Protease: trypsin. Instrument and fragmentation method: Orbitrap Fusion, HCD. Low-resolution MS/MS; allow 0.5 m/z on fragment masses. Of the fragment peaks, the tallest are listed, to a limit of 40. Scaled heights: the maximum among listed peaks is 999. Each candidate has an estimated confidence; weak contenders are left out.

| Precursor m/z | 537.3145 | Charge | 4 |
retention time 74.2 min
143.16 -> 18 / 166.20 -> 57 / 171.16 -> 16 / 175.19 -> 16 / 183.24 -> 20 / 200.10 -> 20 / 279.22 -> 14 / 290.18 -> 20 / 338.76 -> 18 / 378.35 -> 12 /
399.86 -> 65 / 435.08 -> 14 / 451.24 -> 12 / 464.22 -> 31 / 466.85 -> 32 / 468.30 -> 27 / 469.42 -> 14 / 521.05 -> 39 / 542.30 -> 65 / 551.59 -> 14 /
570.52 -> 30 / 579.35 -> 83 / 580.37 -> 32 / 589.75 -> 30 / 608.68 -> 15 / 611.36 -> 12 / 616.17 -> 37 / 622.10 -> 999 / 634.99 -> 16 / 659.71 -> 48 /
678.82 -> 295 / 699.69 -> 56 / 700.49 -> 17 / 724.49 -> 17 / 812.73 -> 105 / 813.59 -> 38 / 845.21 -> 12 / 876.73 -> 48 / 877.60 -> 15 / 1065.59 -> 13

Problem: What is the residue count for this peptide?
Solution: Its length is 19 residues.

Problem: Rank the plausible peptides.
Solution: LGIPLREVEVLEGIAPERR (very strong, 99%)

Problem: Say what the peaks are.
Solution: y2^2 = 166.20, y7^2 = 399.86, y8^2 = 464.22, y9^2 = 521.05, y10^2 = 570.52, y16^3 = 622.10, y17^3 = 659.71, y18^3 = 678.82